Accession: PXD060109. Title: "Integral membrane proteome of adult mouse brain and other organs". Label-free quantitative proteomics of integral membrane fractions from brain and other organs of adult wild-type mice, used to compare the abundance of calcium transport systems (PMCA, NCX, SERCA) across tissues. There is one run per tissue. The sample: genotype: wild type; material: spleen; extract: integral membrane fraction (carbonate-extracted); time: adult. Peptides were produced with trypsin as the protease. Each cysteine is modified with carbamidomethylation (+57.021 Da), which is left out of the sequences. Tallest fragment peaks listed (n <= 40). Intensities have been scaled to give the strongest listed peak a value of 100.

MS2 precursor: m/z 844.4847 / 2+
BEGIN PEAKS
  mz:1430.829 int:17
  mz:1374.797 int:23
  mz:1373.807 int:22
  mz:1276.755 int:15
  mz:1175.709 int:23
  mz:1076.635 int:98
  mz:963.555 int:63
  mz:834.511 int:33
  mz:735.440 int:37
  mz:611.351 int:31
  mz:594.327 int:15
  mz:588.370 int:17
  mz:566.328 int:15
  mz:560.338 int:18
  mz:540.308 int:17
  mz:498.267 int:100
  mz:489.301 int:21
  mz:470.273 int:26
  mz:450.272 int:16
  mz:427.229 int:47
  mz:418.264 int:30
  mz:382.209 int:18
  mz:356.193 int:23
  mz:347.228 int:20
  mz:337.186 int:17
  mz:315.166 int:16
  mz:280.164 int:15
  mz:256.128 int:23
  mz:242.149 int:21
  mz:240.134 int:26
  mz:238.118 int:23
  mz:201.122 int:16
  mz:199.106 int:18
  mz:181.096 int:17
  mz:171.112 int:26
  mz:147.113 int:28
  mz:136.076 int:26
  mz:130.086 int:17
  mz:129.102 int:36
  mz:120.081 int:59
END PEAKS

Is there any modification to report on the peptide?
Modifications to report: none.

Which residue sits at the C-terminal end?
Lysine, i.e. K.

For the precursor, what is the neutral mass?
Neutral mass: 1686.955 Da; formula: (m/z − 1.00728) × 2.

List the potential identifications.
- GSIGPTVLEVFNTLLK	0.99

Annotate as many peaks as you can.
120.081 immonium F
129.102 y1-H2O
130.086 y1-NH3
147.113 y1
171.112 internal IG
181.096 internal PT-H2O
199.106 internal PT
201.122 internal SI
238.118 internal GPT-H2O
240.134 b3-H2O
256.128 internal GPT
315.166 b4
540.308 internal PTVLE
588.370 y5
594.327 b7-H2O
735.440 y6
834.511 y7
963.555 y8
1076.635 y9
1175.709 y10
1276.755 y11
1373.807 y12
1430.829 y13

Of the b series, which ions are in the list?
b4.